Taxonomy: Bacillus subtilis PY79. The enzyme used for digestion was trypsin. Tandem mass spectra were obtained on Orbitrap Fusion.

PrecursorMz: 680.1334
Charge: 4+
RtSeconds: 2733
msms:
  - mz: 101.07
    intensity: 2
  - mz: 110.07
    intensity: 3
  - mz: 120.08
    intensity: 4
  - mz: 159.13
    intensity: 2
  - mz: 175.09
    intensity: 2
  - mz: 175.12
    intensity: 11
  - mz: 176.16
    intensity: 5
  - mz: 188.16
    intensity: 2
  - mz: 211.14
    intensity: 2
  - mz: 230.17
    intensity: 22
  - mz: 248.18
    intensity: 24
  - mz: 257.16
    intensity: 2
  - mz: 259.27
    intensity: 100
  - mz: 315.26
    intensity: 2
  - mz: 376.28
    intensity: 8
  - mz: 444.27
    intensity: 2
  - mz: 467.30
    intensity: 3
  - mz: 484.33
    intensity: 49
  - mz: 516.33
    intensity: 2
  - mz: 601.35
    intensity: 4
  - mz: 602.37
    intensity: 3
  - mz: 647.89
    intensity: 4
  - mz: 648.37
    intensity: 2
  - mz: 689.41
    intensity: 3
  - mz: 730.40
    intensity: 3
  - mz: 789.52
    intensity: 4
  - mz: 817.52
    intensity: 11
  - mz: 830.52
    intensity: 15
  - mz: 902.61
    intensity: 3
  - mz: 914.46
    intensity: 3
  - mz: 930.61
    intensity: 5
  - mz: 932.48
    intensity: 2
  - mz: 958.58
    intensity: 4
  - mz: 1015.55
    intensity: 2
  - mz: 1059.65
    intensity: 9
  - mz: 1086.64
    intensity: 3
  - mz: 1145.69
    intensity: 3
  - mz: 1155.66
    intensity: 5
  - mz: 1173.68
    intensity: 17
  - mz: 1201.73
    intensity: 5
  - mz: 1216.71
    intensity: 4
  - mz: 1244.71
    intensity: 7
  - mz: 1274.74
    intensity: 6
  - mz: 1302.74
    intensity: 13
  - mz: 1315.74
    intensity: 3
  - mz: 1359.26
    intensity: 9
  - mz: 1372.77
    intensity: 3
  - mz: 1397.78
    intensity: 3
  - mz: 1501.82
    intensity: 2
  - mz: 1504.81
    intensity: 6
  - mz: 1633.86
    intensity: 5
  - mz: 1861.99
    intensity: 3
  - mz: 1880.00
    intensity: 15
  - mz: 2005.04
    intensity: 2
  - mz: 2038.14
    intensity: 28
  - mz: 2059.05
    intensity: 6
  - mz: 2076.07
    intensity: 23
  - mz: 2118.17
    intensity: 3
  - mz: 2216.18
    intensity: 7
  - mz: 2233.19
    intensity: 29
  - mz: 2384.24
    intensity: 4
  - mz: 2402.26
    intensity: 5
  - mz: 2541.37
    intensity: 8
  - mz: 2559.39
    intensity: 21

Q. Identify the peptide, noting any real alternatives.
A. (tmt)-TK(tmt)EIENEW(ox)EQK(tmt)DPLVR [good]

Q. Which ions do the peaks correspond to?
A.
101.07 Imm-Q
175.12 y(1)
230.17 cleaved tag
257.16 y(2)-NH3
467.30 y(4)-NH3
484.33 y(4)
601.35 internal QK(tmt)D
730.40 internal EQK(tmt)D
789.52 a(3)
817.52 b(3)
902.61 a(4)
930.61 b(4)
1059.65 b(5)
1173.68 b(6)
1274.74 a(7)
1302.74 b(7)
1359.26 precursor++
1397.78 y(9)-H2O
1504.81 b(8)
1633.86 b(9)
2216.18 b(12)-H2O

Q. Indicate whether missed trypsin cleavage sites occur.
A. n = 2; after K2 and K11.

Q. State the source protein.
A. Pyruvate dehydrogenase E1 component subunit alpha (pdhA, P21881), residues 286 to 301.